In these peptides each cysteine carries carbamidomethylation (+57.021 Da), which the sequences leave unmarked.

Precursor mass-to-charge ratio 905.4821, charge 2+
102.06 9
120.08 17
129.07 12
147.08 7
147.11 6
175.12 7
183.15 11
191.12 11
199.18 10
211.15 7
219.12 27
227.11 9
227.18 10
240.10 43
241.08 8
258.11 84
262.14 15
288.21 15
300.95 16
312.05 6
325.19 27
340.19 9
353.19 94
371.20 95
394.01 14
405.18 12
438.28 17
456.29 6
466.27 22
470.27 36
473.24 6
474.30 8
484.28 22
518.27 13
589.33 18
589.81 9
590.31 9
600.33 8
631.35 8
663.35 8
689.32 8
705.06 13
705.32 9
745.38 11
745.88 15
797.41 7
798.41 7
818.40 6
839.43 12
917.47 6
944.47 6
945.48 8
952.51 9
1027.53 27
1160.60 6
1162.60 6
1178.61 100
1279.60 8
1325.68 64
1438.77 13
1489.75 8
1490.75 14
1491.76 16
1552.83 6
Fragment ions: no ion series assigned
Proposed sequence: no confident match
Neutral mass: 1808.950 Da

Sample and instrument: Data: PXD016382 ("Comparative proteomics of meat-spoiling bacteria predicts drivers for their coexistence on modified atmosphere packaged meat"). Sample details: material: bacterial cells; medium: meat simulation medium; time: exponential growth phase. For digestion, trypsin was used. Precursors were fragmented using HCD; instrument: Q Exactive HF-X.